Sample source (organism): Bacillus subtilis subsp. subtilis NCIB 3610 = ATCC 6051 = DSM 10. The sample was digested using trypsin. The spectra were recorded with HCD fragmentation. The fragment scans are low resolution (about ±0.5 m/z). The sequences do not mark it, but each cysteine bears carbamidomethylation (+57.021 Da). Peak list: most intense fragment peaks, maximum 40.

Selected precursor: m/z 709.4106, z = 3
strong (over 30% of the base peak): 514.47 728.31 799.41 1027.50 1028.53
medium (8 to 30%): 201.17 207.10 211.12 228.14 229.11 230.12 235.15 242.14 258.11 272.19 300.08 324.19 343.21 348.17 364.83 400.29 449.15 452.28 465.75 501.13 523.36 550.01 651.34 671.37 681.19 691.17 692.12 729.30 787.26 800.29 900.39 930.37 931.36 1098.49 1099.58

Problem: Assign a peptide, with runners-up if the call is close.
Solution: {"FSLTKPIIQAPMAGGITKPR": 0.99}

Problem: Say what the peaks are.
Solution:
1027.50	y10+
514.47	y10++
728.31	y7+
799.41	y8+
501.13	y4+
930.37	y9+
1098.49	y11+
800.29	y8+ isotope
671.37	y6+
400.29	y3+
235.15	b2+
729.30	y7+ isotope
465.75	y9++
207.10	a2+
900.39	b8+
550.01	y11++
272.19	y2+
787.26	b7+
449.15	b4+
343.21	y10+++
931.36	y9+ isotope
348.17	b3+
364.83	y7++

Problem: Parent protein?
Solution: Probable nitronate monooxygenase (yrpB, O05413), residues 8 to 27.

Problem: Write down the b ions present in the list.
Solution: b2, b3, b4, b7 and b8.

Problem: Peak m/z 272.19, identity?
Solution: The peak at m/z 272.19 comes from y2+, that is, the last 2 residues (PR), charge 1+.